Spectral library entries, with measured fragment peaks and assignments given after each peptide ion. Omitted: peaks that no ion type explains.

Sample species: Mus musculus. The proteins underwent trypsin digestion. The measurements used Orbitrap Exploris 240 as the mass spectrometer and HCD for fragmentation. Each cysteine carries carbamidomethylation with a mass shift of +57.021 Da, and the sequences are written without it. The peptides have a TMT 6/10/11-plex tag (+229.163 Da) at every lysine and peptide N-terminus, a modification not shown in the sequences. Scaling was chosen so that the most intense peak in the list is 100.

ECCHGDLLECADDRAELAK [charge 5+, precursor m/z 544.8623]
110.071 Th / 6 imm H
133.043 Th / 13 imm C(cam)
224.160 Th / 1 y2 2+
230.170 Th / 7 cleaved tag
359.212 Th / 1 b1
376.275 Th / 22 y1
408.669 Th / 7 b4 2+
437.180 Th / 6 b5 2+
447.312 Th / 17 y2
458.199 Th / 1 int. ADDR
458.792 Th / 9 y6 2+
472.214 Th / 1 int. DRAE
485.688 Th / 1 b6-H2O 2+
494.693 Th / 100 b6 2+
516.305 Th / 22 y7 2+
519.242 Th / 2 b2
551.235 Th / 45 b7 2+
560.395 Th / 4 y3
564.812 Th / 1 y8-H2O 2+
573.818 Th / 25 y8 2+
607.777 Th / 11 b8 2+
609.337 Th / 26 y9 2+
651.278 Th / 2 a3
672.298 Th / 8 b9 2+
679.272 Th / 5 b3
680.844 Th / 2 y10-NH3 2+
689.352 Th / 16 y10 2+
720.970 Th / 2 b16 3+
744.869 Th / 4 y11-H2O 2+
753.872 Th / 5 y11 2+
760.476 Th / 3 y5
816.333 Th / 3 b4
988.380 Th / 2 b6
1101.465 Th / 1 b7
P(correct): 99%

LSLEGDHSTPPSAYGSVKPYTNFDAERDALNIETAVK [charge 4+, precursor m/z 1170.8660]
110.071 Th / 25 imm H
230.170 Th / 77 cleaved tag
315.259 Th / 9 a1
343.254 Th / 19 b1
353.181 Th / 8 int. PPSA
376.275 Th / 47 y1
430.286 Th / 16 b2
475.344 Th / 16 y2
491.263 Th / 19 b7 2+
515.375 Th / 7 a3
525.774 Th / 14 b8-H2O 2+
534.779 Th / 14 b8 2+
543.370 Th / 16 b3
546.381 Th / 13 y3
576.298 Th / 24 b9-H2O 2+
585.303 Th / 7 b9 2+
647.429 Th / 21 y4
672.413 Th / 36 b4
729.926 Th / 12 y11 2+
730.429 Th / 17 y11 2+ isotope
776.471 Th / 19 y5
829.967 Th / 56 y13 2+
830.468 Th / 64 y13 2+ isotope
844.461 Th / 100 b6
889.555 Th / 7 y6
981.521 Th / 26 b7
999.539 Th / 7 y23 3+
1003.596 Th / 7 y7
1050.542 Th / 7 b8-H2O
1068.553 Th / 33 b8
1143.115 Th / 17 b18 2+
1143.612 Th / 32 b18 2+ isotope
1151.591 Th / 27 b9-H2O
1187.719 Th / 15 y9
1198.619 Th / 47 y19 2+
1199.120 Th / 82 y19 2+ isotope
1377.245 Th / 9 y20 2+
1377.746 Th / 21 y20 2+ isotope
1498.808 Th / 9 y23 2+
1499.309 Th / 18 y23 2+ isotope
1511.758 Th / 7 b24 2+
1658.928 Th / 7 y13
1756.926 Th / 22 y14-NH3
P(correct): 99%

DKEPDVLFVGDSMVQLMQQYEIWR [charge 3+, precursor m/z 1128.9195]
120.081 Th / 18 imm F
136.075 Th / 6 imm Y
159.092 Th / 6 imm W
175.119 Th / 11 y1
228.135 Th / 5 int. VQ
230.170 Th / 21 cleaved tag
260.107 Th / 5 int. MQ
293.113 Th / 5 int. YE
359.156 Th / 4 int. VGDS
361.198 Th / 6 y2
416.252 Th / 4 b3 2+
474.283 Th / 9 y3
522.292 Th / 96 b5 2+
571.826 Th / 48 b6 2+
603.322 Th / 6 y4
628.368 Th / 100 b7 2+
701.901 Th / 53 b8 2+
702.404 Th / 56 b8 2+ isotope
702.454 Th / 6 b2
751.439 Th / 20 b9 2+
751.938 Th / 24 b9 2+ isotope
766.388 Th / 10 y5
779.950 Th / 8 b10 2+
831.497 Th / 12 b3
837.459 Th / 31 b11 2+
871.970 Th / 17 b12-H2O 2+
880.974 Th / 26 b12 2+
881.478 Th / 31 b12 2+ isotope
894.445 Th / 8 y6
937.495 Th / 8 b13-H2O 2+
946.500 Th / 5 b13 2+
1022.507 Th / 15 y7
1043.580 Th / 17 b5
1142.647 Th / 13 b6
1153.544 Th / 22 y8
1255.728 Th / 12 b7
1266.627 Th / 14 y9
1267.628 Th / 17 y9 isotope
1374.800 Th / 6 a8
1394.683 Th / 17 y10
1402.791 Th / 8 b8
1493.757 Th / 11 y11
1494.763 Th / 12 y11 isotope
1501.867 Th / 5 b9
1502.874 Th / 5 b9 isotope
1711.828 Th / 6 y13
1712.838 Th / 11 y13 isotope
P(correct): 99%